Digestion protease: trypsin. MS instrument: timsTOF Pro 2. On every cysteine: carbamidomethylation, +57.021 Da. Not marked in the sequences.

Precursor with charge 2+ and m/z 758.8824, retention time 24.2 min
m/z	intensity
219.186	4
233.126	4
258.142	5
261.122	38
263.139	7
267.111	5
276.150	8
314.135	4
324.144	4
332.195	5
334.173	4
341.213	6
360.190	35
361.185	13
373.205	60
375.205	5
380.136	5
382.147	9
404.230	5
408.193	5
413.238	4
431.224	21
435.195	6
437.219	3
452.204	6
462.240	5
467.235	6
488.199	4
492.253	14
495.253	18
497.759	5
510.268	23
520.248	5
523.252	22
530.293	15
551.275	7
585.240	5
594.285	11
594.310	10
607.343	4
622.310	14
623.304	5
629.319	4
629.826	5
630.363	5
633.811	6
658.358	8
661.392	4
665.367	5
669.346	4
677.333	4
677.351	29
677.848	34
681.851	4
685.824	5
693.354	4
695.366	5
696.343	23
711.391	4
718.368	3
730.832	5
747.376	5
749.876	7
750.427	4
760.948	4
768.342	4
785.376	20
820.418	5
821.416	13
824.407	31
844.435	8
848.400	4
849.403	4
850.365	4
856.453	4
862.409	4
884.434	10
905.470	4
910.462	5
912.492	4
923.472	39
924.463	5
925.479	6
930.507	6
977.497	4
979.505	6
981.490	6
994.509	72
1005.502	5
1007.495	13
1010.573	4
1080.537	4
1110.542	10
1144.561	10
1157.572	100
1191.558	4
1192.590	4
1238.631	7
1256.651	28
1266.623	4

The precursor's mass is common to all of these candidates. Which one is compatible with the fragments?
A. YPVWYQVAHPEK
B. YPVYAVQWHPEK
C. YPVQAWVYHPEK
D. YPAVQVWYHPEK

B, which is YPVYAVQWHPEK. b and y ions with a match: 11 for A, 21 for B, 12 for C and 12 for D.

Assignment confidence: 0.99
Fragment annotation:
  233.126 a2
  258.142 y2-H2O
  261.122 b2
  263.139 int. VY
  276.150 y2
  324.144 int. WH
  332.195 a3
  334.173 int. VYA
  360.190 b3
  373.205 y3
  452.204 int. QWH
  462.240 y7(2+)
  492.253 y4-H2O
  497.759 y8(2+)
  510.268 y4
  523.252 b4
  530.293 int. PVYAV
  594.285 b5
  658.358 int. PVYAVQ
  665.367 a6
  677.351 y11(2+)
  677.848 y11(2+) isotope
  685.824 b11(2+)
  693.354 b6
  696.343 y5
  749.876 precursor-H2O(2+)
  821.416 b7
  824.407 y6
  905.470 y7-H2O
  923.472 y7
  977.497 y8-NH3
  979.505 a8
  994.509 y8
  1007.495 b8
  1144.561 b9
  1157.572 y9
  1238.631 y10-H2O
  1256.651 y10